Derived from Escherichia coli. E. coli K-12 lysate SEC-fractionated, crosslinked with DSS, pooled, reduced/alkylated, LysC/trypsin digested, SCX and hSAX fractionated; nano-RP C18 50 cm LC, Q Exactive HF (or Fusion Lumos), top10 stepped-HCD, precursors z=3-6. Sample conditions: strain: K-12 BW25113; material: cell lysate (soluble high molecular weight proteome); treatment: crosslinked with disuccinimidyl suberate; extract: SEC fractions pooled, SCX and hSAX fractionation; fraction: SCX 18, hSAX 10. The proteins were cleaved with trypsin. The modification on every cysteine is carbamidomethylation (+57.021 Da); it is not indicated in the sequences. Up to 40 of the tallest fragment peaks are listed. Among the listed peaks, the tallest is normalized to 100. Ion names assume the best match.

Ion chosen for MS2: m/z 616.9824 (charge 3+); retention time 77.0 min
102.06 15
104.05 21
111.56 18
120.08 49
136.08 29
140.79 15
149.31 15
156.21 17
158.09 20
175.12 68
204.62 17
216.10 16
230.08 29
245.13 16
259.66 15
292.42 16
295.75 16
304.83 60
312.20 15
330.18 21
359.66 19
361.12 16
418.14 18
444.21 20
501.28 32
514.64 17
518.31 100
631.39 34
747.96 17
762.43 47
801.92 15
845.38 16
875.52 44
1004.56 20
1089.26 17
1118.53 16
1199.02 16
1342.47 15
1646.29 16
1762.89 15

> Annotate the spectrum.
102.06 (immonium E), 104.05 (immonium M), 120.08 (immonium F), 158.09 (y1-NH3), 175.12 (y1), 216.10 (int(TN)), 230.08 (b2), 245.13 (int(PF)), 259.66 (y4++), 361.12 (b3), 418.14 (b4), 444.21 (int(TNVE)), 501.28 (y4-NH3), 518.31 (y4), 631.39 (y5), 762.43 (y6), 801.92 (y14-NH3++), 845.38 (b8), 875.52 (y7), 1004.56 (y8)

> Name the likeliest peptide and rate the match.
NDMGLTNVEIMIPFVR
Confidence in the match: 99%
Competing matches: nothing close

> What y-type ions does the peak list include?
y1, y4, y5, y6, y7 and y8.

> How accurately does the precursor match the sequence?
The calculated m/z comes out at 616.9831, for an error of -1.1 ppm.

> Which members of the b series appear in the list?
b2, b3, b4 and b8.

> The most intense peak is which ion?
The ion at m/z 518.31 is y4, corresponding to the last 4 residues (PFVR), charge 1+.